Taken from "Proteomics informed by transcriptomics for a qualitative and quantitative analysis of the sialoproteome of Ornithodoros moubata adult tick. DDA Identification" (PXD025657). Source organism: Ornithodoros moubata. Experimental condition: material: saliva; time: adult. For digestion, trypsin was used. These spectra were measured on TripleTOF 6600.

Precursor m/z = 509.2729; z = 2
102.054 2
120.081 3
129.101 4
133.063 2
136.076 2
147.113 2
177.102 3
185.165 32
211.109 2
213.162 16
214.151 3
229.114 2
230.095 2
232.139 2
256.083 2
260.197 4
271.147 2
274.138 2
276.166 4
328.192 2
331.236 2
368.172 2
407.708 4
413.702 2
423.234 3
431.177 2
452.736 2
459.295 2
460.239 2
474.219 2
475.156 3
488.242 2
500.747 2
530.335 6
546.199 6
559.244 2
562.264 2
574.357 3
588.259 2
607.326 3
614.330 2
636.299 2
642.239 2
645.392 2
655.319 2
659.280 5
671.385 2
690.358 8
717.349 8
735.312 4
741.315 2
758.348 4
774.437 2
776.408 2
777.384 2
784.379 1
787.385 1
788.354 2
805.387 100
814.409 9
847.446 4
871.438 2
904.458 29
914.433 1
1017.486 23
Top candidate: IVDC[+57.0215]AQAIK
Reliability: high
Chemical formula: C43H76N12O14S
Monoisotopic mass: 1016.5325 Da
Error: -1.2 ppm
Matched intensity: 61%
Bonds covered: 8 of 8
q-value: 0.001
From protein: Glyoxylate reductase/hydroxypyruvate reductase (A0A1Z5L9F8)
Residues whose order the peaks leave open: none
Fragment matches: y1+ (147.113) | y2+ (260.197) | y3+ (331.236) | y4+ (459.295) | y5+ (530.335) | y6+ (690.358) | y7+ (805.387) | y8+ (904.458) | y8++ (452.736) | b2+ (213.162) | b3+ (328.192) | b5+ (559.244) | b7+ (758.348) | b8+ (871.438) | y1-H2O+ (129.101) | y7-H2O+ (787.385) | y7-NH3+ (788.354) | b7-NH3+ (741.315) | a2+ (185.165)